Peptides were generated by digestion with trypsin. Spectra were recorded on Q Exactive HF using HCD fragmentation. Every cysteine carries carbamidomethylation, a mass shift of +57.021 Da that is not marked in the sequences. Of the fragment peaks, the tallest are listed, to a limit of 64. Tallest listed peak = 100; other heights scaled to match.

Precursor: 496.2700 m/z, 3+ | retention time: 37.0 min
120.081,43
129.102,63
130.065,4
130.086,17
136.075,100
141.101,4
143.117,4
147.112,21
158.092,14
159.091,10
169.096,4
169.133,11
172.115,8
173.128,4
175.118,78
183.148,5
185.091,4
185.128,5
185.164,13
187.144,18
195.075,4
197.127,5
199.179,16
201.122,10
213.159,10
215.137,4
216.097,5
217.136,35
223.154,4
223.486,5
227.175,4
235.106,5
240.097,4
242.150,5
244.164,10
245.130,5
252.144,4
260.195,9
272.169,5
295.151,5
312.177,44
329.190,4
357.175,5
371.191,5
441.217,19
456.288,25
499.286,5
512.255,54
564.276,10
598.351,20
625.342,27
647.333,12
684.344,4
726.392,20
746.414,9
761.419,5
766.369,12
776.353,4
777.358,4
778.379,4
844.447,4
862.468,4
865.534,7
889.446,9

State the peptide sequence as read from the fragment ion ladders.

The precursor has m/z 496.2700 and charge 3+, which gives a neutral mass of 1485.788 Da.

y series, read from the C-terminus, beginning at water plus a proton (19.018):
y1 175.118: +156.100 = R
y2 312.177: +137.059 = H
y3 441.217: +129.040 = E
y4 512.255: +71.038 = A
y5 625.342: +113.087 = L/I
y6 726.392: +101.050 = T
y7 889.446: +163.054 = Y
Last y ion to whole peptide (MH+): 597.35 = a gap, left open

Series: b; read from: N-terminus; start: a proton (1.007):
b 499.286: +498.279 = a gap, left open
b 598.351: +99.065 = V
b 761.419: +163.068 = Y
b 862.468: +101.049 = T

Combined: {498.279}VYTLAEHR. These steps give only the mass of each gap. L stands for leucine or isoleucine, which have the same mass.

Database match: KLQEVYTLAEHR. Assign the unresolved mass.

The gap of 498.279 is KLQE, calculated 498.280.
Its calculated mass is 1485.794 Da, and the precursor gives 1485.788.

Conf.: 0.99
Peaks accounted for:
  136.08 immonium Y
  158.09 y1-NH3
  175.12 y1
  185.13 int LA
  187.14 int TL-CO
  197.13 int TL-H2O
  215.14 int TL
  242.15 int LQ
  295.15 y2-NH3
  312.18 y2
  357.18 int QEV
  371.19 int LQE
  441.22 y3
  499.29 b4
  512.26 y4
  598.35 b5
  625.34 y5
  726.39 y6
  761.42 b6
  844.45 b7-H2O
  862.47 b7
  889.45 y7